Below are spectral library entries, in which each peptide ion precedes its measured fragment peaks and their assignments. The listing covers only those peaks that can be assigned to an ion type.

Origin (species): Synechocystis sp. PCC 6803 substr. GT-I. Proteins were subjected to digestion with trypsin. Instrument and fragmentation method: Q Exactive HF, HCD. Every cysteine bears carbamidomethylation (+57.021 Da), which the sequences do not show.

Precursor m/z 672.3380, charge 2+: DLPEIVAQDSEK
  129.1023,5 "y1-H2O"
  147.1128,10 "y1"
  185.1647,5 "int. IV-CO"
  199.1079,35 "int. PE-CO"
  201.1235,60 "a2"
  213.1597,5 "int. IV"
  227.1026,100 "int. PE"
  229.1183,17 "b2"
  326.1710,5 "b3"
  340.1866,39 "int. LPE"
  363.1872,10 "y3"
  439.2551,11 "int. PEIV"
  455.2142,8 "b4"
  478.2139,9 "y4"
  549.2778,9 "y10-H2O 2+"
  558.2825,96 "y10 2+"
  589.2451,4 "y5-NH3"
  606.2731,12 "y5"
  677.3099,56 "y6"
  776.3781,69 "y7"
  889.4621,68 "y8"
  1018.5054,31 "y9"
  1115.5575,31 "y10"
Posterior probability: 0.99

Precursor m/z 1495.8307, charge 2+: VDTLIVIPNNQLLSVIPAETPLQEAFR
  316.1500,5 "b3"
  328.2226,5 "int. TLI"
  330.1658,4 "int. DTL"
  393.2248,3 "y3"
  411.2237,7 "b4-H2O"
  427.2913,5 "int. TLIV"
  429.2343,12 "b4"
  443.2498,10 "int. DTLI"
  454.2038,5 "int. PNNQ"
  514.3235,5 "a5"
  524.3080,8 "b5-H2O"
  542.3184,38 "b5"
  567.2883,8 "int. PNNQL"
  613.3915,4 "a6"
  623.3759,13 "b6-H2O"
  641.3865,35 "b6"
  680.3720,11 "int. PNNQLL"
  736.4601,4 "b7-H2O"
  754.4702,10 "b7"
  860.4618,13 "y7"
  961.5106,10 "y8"
  1119.1013,4 "y20 2+"
  1258.6427,98 "y11"
  1371.7272,30 "y12"
  1470.7963,8 "y13"
  1557.8267,21 "y14"
  1670.9114,12 "y15"
  1783.9999,7 "y16"
  2220.1729,7 "y20-NH3"
  2237.1943,100 "y20"
  2350.2795,10 "y21"
  2449.3501,6 "y22"
Posterior probability: 0.99

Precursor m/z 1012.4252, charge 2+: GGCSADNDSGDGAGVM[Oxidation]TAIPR
  175.1193,12 "y1"
  272.1718,100 "y2"
  275.0810,9 "b3"
  385.2562,19 "y3"
  415.1380,3 "b5-H2O"
  433.1497,5 "b5"
  456.2934,9 "y4"
  530.1662,2 "b6-H2O"
  548.1765,7 "b6"
  557.3412,16 "y5"
  640.3774,6 "y6-CH4SO"
  645.1953,4 "b7-NH3"
  704.3774,19 "y6"
  777.2451,6 "b8"
  796.4669,9 "y8-CH4SO"
  803.4457,4 "y7"
  860.4660,26 "y8"
  924.5240,12 "y10-CH4SO"
  931.5014,6 "y9"
  988.5233,27 "y10"
  1039.5564,5 "y11-CH4SO"
  1096.5758,9 "y12-CH4SO"
  1103.5503,9 "y11"
  1160.5758,23 "y12"
  1183.6074,9 "y13-CH4SO"
  1247.6060,25 "y13"
  1298.6292,7 "y14-CH4SO"
  1362.6290,15 "y14"
  1412.6781,5 "y15-CH4SO"
  1476.6770,14 "y15"
  1527.7028,5 "y16-CH4SO"
  1591.7059,17 "y16"
  1662.7357,7 "y17"
Posterior probability: 0.99

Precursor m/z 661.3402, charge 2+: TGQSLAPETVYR
  101.0714,31 "Q immonium"
  159.0765,12 "b2"
  175.1192,8 "y1"
  186.0872,6 "int. GQ"
  198.0876,4 "int. QS-H2O"
  201.1237,4 "int. SL"
  216.0980,12 "int. QS"
  287.1349,19 "b3"
  356.1567,9 "b4-H2O"
  374.1672,9 "b4"
  382.7000,5 "y6 2+"
  469.2395,6 "b5-H2O"
  538.3015,6 "y4"
  540.2773,6 "b6-H2O"
  573.3022,7 "y10-H2O 2+"
  764.3936,100 "y6"
  835.4313,73 "y7"
  948.5147,23 "y8"
  1035.5492,40 "y9"
Posterior probability: 0.99

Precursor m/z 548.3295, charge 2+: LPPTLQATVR
  84.0450,3 "Q-NH3 immonium"
  86.0970,35 "L/I immonium"
  175.1190,14 "y1"
  183.1494,43 "a2"
  211.1439,16 "b2"
  443.2616,14 "y8 2+"
  491.7878,100 "y9 2+"
  574.3297,8 "y5"
  788.4645,5 "y7"
  885.5152,94 "y8"
Posterior probability: 0.99